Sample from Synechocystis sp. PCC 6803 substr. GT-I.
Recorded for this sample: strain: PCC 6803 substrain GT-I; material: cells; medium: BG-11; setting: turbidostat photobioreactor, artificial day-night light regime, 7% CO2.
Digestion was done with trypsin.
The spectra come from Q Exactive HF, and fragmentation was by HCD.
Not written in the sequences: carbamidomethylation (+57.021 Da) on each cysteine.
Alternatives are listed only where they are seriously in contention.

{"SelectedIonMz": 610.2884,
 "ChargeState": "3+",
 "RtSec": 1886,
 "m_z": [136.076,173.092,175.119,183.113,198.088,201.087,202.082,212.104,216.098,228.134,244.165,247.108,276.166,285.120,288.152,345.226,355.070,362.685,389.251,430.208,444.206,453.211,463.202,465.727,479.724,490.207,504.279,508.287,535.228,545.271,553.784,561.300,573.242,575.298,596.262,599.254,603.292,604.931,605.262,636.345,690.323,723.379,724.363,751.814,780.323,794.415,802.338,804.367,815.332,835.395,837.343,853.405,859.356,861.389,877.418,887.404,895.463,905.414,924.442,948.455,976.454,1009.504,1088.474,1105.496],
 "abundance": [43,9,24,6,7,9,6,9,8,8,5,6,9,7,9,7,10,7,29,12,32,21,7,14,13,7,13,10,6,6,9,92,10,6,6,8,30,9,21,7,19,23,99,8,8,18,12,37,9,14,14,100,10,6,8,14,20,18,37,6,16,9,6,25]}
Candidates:
  MRDSISNTAEYGDLTR | 0.99
Error: +0.7 ppm
Bonds covered: 13 of 15
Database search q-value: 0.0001
Protein's organism: Synechocystis sp.
Neutral mass: 1827.843 Da
Order not shown by the fragments: M1-R2, D3-S4
Marked peaks: y7 (853.405); y6 (724.363); y5 (561.300); Y immonium (136.076); b7 (804.367); y8 (924.442); b8-H2O^2 (444.206); b5 (603.292); y3 (389.251); b10 (1105.496); y1 (175.119); b8^2 (453.211); b6 (690.323); b8 (905.414); b9 (976.454); y7-H2O (835.395); b8-H2O (887.404); y4 (504.279); b9-H2O^2 (479.724); int AE (201.087); int TA (173.092); b2 (288.152); y2 (276.166); int NT (216.098); a8 (877.418); b4 (490.207); int NT-H2O (198.088); y6^2 (362.685); b10-NH3 (1088.474); a9 (948.455); int SN (202.082); a5 (575.298)